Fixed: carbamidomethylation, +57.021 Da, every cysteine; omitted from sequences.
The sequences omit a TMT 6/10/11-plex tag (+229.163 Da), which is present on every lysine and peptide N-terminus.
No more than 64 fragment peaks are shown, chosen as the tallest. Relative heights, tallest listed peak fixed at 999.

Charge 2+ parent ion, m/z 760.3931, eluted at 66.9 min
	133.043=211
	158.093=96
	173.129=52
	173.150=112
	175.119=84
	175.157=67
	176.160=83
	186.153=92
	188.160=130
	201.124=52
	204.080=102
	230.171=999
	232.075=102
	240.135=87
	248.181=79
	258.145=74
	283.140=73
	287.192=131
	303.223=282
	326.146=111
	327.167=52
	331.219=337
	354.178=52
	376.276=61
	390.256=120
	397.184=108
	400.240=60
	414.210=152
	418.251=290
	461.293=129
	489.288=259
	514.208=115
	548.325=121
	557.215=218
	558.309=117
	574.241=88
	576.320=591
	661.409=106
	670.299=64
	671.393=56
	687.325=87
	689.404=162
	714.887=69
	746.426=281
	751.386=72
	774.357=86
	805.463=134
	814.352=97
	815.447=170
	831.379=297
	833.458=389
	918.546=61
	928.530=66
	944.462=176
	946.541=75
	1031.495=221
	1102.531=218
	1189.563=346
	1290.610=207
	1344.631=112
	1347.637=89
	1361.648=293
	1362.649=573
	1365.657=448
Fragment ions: 175.119 (y1 +R) | 414.210 (y4 +AD[Dehydrated]A) | 574.241 (y5 +C) | 687.325 (y6 +L) | 774.357 (y7 +S) | 831.379 (y8 +G) | 944.462 (y9 +I) | 1031.495 (y10 +S) | 1102.531 (y11 +A) | 1189.563 (y12 +S) | 331.219 (b1 +T) | 418.251 (b2 +S) | 489.288 (b3 +A) | 576.320 (b4 +S) | 689.404 (b5 +I) | 746.426 (b6 +G) | 833.458 (b7 +S) | 946.541 (b8 +L) | 158.093 (y1-NH3) | 326.146 (y3-NH3) | 397.184 (y4-NH3) | 557.215 (y5-NH3) | 670.299 (y6-NH3) | 814.352 (y8-NH3) | 400.240 (b2-H2O) | 558.309 (b4-H2O) | 671.393 (b5-H2O) | 815.447 (b7-H2O) | 928.530 (b8-H2O) | 303.223 (a1) | 390.256 (a2) | 461.293 (a3) | 548.325 (a4) | 661.409 (a5) | 805.463 (a7) | 918.546 (a8) | 751.386 (precursor-H2O²⁺) | 173.129 (SI-CO internal) | 201.124 (SI internal) | 204.080 (CA-CO internal) | 232.075 (CA internal) | 240.135 (SIG-H2O internal) | 258.145 (SIG internal) | 133.043 (Imm-C(cam)) | 230.171 (cleaved tag)
Putative IDs: {"TSASIGSLCAD[Dehydrated]AR": 0.85, "other": 0.15}
Mods: dehydration on D11; Calculated monoisotopic mass: 1518.7663 Da; Precursor error: +3.5 ppm; Matched intensity: 74%; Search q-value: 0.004; From protein: Myelin proteolipid protein (Plp1, P60202); Location: 193-205; Observed mass: 1518.772 Da; Residues whose order the peaks leave open: A10-A12

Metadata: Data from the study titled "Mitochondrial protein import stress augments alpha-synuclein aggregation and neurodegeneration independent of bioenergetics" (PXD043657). Origin (species): Mus musculus. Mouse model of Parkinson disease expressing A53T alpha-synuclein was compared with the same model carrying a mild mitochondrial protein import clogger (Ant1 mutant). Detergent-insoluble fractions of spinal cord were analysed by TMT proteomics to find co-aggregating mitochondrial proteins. Sample conditions: material: spinal cord, Triton X-100 insoluble fraction; extract: 0.5% Triton X-100 insoluble fraction. Protein cleavage by trypsin. Mass spectrometer: Orbitrap Fusion Lumos.